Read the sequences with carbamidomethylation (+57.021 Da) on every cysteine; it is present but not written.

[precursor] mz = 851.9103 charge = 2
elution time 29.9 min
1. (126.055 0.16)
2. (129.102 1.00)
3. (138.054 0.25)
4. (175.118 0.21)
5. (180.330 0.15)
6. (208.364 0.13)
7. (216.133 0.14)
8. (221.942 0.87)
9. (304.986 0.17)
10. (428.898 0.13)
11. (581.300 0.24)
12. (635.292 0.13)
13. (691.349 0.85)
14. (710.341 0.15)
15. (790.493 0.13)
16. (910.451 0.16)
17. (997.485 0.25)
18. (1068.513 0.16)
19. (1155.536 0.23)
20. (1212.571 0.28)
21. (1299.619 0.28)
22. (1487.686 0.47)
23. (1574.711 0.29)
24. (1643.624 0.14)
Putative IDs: {"KSSTSGSASSLESGVYR": 0.99}
Calculated monoisotopic mass: 1701.8170 Da; Precursor error: -6.4 ppm; Intensity explained: 43%; Bonds covered: 11 of 16; Protein match: G2 and S phase-expressed protein 1 (Gtse1, Q8R080); Protein positions: 309-325; Species: Mus musculus; Precursor neutral mass: 1701.806 Da
Labelled peaks:
175.118 → y1
216.133 → b2
581.300 → y5
635.292 → b7
710.341 → y6
910.451 → y8
997.485 → y9
1068.513 → y10
1155.536 → y11
1212.571 → y12
1299.619 → y13
1487.686 → y15
1574.711 → y16

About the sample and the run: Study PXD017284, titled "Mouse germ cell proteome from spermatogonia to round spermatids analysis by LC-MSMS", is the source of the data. The material is from Mus musculus. Experimental condition: material: male germ cells; fraction: fraction 2. The protease used was trypsin. For these measurements the instrument was Q Exactive HF and fragmentation was done by HCD.